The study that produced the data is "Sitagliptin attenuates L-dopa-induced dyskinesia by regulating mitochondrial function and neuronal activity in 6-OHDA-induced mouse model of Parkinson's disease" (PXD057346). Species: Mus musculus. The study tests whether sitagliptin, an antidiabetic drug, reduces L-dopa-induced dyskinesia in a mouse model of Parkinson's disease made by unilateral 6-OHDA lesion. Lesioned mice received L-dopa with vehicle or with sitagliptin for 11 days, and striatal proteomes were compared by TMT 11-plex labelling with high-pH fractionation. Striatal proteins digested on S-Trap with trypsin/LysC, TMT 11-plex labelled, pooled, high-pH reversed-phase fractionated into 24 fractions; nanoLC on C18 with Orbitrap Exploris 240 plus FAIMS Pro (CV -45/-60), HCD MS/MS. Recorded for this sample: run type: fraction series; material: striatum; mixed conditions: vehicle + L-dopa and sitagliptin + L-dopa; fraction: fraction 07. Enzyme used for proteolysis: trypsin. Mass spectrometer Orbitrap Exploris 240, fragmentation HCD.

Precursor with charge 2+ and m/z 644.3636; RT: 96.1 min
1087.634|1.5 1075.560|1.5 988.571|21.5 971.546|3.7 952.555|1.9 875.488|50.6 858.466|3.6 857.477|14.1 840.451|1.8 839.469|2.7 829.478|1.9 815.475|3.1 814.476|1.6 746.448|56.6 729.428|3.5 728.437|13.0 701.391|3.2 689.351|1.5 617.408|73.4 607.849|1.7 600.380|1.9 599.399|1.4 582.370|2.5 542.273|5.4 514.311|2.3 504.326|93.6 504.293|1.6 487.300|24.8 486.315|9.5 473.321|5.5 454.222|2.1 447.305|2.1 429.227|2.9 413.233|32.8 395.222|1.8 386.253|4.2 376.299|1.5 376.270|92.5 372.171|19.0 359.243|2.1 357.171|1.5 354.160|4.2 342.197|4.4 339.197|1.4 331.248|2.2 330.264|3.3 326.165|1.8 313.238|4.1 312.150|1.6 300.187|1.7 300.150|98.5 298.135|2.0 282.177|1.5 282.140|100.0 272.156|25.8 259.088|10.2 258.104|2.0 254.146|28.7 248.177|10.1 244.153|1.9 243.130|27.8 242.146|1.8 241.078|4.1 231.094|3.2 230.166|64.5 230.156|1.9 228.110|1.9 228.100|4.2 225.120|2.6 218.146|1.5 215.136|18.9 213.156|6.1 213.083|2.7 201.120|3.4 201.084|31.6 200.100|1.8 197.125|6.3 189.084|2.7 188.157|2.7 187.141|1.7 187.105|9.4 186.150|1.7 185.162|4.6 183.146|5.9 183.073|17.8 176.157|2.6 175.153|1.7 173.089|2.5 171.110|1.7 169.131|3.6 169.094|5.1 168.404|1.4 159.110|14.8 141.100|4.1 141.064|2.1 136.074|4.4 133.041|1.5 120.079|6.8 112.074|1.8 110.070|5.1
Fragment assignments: 376.270 = y1; 504.326 = y2; 617.408 = y3; 746.448 = y4; 875.488 = y5; 988.571 = y6; 1087.634 = y7; 201.084 = b2; 300.150 = b3; 413.233 = b4; 542.273 = b5; 359.243 = y1-NH3; 486.315 = y2-H2O; 487.300 = y2-NH3; 599.399 = y3-H2O; 600.380 = y3-NH3; 728.437 = y4-H2O; 729.428 = y4-NH3; 857.477 = y5-H2O; 858.466 = y5-NH3; 971.546 = y6-NH3; 183.073 = b2-H2O; 282.140 = b3-H2O; 395.222 = b4-H2O; 173.089 = a2; 272.156 = a3; 159.110 = SV-CO internal; 169.094 = SV-H2O internal; 185.162 = VL-CO internal; 187.105 = SV internal; 213.156 = VL internal; 215.136 = LE-CO internal; 225.120 = LE-H2O internal; 231.094 = EE-CO internal; 241.078 = EE-H2O internal; 242.146 = LQ internal; 243.130 = LE internal; 259.088 = EE internal; 282.177 = SVL-H2O internal; 300.187 = SVL internal; 342.197 = VLE internal; 354.160 = LEE-H2O internal; 372.171 = LEE internal; 429.227 = SVLE internal; 230.166 = whole tag
Proposed sequence: (ac)-ASVLEELQK(tmt) (99%)
Theoretical neutral mass: 1286.7285 Da; Error: -12.3 ppm; Share of listed intensity explained: 85%; Bonds covered: 7 of 8; Protein's organism: Mus musculus; Residues whose order the peaks leave open: A1-S2